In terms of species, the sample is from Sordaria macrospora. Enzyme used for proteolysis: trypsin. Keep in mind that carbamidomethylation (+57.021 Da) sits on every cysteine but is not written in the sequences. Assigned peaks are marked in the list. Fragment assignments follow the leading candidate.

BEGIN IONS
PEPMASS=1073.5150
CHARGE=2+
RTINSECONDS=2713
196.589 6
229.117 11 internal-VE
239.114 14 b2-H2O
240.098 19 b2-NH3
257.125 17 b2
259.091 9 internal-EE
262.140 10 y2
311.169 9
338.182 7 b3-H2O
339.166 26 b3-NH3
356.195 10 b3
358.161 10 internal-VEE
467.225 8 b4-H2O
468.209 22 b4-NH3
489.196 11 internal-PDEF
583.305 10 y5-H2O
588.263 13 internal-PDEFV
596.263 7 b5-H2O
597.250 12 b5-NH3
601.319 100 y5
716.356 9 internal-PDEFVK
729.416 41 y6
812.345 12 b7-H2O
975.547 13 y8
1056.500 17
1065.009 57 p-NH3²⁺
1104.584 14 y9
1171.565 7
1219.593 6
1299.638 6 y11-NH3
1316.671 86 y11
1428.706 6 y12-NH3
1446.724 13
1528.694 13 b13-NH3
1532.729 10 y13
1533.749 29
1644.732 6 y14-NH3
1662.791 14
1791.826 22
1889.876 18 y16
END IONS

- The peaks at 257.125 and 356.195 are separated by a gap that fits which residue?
  The residue mass of valine (V) is 99.068, which matches the gap of 99.070.

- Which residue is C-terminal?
  K, lysine.

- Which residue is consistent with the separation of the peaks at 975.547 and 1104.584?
  A gap of 129.037 fits glutamate (E), residue mass 129.043.

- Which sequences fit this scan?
  QQVEESEPDEFVKPLEDK
Estimated confidence: 0.99